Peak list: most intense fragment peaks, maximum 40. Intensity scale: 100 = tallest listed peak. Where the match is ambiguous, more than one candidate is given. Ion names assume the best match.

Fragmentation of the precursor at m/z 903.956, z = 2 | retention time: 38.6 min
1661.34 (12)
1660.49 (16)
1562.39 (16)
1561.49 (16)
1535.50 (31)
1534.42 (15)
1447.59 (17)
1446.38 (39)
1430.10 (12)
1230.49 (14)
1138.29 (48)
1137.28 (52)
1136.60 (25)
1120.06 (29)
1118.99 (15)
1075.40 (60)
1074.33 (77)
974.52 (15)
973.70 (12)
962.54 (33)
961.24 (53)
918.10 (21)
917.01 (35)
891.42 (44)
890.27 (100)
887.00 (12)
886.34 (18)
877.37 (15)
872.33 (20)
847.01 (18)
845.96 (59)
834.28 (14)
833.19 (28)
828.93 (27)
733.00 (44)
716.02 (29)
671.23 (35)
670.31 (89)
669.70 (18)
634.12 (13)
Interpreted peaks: b6 = 634.12; y6 = 670.31; y6 M+1 = 671.23; b7-NH3 = 716.02; b7 = 733.00; y7 = 833.19; y7 M+1 = 834.28; b8 or y16^2+ = 845.96; y8 = 890.27; y8 M+1 = 891.42; b9 = 917.01; b9 M+1 = 918.10; y9 = 961.24; y10 = 1074.33; y10 M+1 = 1075.40; b11 = 1137.28; y12 = 1230.49; b14 = 1446.38; b15 = 1561.49; b15 M+1 = 1562.39; b16 = 1660.49; b16 M+1 = 1661.34
Likeliest peptide: DAM[+15.9949]ENGVLAGYPLVDVK
Match confidence: very strong
Mods: oxidation on M3
Molecular formula: C79H127N19O27S
Matched intensity: 70%
Protein: Elongation factor G (fusA, A0A2T5IP98)
Location: 547-563
Protein's organism: Trichococcus patagoniensis
Observed mass: 1805.897 Da
Order not fixed by the main ion series: D1-N5, P12-V14

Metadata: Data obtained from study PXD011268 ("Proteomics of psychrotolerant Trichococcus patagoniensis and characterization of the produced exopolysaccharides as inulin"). Biological source: Trichococcus patagoniensis. Sample details: strain: DSM 18806T; material: cells; treatment: growth at 30 °C; extract: French press lysate, in-gel tryptic digest; fraction: gel slice a. Protease used: trypsin. Fragmentation by CID; spectra measured on LTQ Orbitrap. Expect fragment mass errors of up to 0.5 m/z.